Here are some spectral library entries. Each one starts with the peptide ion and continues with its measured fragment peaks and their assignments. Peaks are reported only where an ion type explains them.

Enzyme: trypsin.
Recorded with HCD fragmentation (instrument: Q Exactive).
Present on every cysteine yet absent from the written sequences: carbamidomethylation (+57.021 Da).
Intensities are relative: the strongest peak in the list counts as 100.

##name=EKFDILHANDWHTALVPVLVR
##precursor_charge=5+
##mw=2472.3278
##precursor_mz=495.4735
#mass,Rel. Int.,ion
173.092,2,TA internal
175.119,28,y1
185.164,9,LV-CO internal
197.128,8,VP internal
213.159,8,LV internal
239.113,2,HT internal
240.134,20,b2-H2O
251.150,2,LH internal
257.160,8,y2-NH3
258.144,2,b2
274.187,23,y2
292.199,29,y5^2+
310.212,4,LVP internal
324.144,3,WH internal
370.244,4,y3-NH3
376.186,2,FDI internal
387.204,3,b3-H2O
387.270,100,y3
405.212,2,b3
433.231,5,b7-H2O^2+
438.171,3,HAND internal
486.339,36,y4
502.229,4,b4-H2O
502.908,4,b12^3+
536.590,11,b13^3+
560.269,15,b14^3+
560.604,17,b14^3+ M+1
583.288,10,b10-H2O^2+
583.391,41,y5
597.965,8,b15^3+
615.313,3,b5-H2O
728.397,4,b6-H2O
744.853,2,b12-H2O^2+
745.352,3,b12-NH3^2+
795.376,3,b13-H2O^2+
830.895,8,b14-H2O^2+
831.397,11,b14-H2O^2+ M+1
839.901,5,b14^2+
887.432,3,b15-H2O^2+
887.939,5,b15-H2O^2+ M+1
896.443,4,b15^2+
896.943,5,b15^2+ M+1
ID confidence: 99%